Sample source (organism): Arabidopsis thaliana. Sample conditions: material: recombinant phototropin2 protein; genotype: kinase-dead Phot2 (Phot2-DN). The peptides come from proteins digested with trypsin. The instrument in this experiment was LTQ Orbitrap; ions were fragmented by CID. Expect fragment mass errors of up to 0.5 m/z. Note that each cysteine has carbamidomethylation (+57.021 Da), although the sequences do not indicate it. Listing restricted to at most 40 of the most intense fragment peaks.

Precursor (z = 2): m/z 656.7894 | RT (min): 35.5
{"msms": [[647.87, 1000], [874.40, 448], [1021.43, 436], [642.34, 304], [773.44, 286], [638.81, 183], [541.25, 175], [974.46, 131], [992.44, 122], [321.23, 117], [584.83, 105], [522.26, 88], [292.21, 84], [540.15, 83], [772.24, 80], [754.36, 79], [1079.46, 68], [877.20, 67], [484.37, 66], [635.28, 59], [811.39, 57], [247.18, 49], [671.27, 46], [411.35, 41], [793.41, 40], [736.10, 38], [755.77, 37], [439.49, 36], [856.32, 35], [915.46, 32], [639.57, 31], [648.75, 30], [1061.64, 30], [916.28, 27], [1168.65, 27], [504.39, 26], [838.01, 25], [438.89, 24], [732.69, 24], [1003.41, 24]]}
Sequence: SGFFTMTGYSSK, 99%
Theoretical neutral mass: 1311.5805 Da; Intensity explained: 84%; Backbone bonds with an ion: 9 of 11; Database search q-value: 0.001; Measured neutral mass: 1311.564 Da; Cleavage: one end was not made by the enzyme
Interpreted peaks:
321.23 → y3
484.37 → y4
541.25 → y5
642.34 → y6
773.44 → y7
874.40 → y8
1021.43 → y9
1168.65 → y10
584.83 → y10²⁺
292.21 → b3
540.15 → b5
671.27 → b6
772.24 → b7
992.44 → b9
1079.46 → b10
856.32 → y8-H2O
1003.41 → y9-H2O
522.26 → b5-H2O
754.36 → b7-H2O
811.39 → b8-H2O
974.46 → b9-H2O
411.35 → a4
647.87 → p-H2O²⁺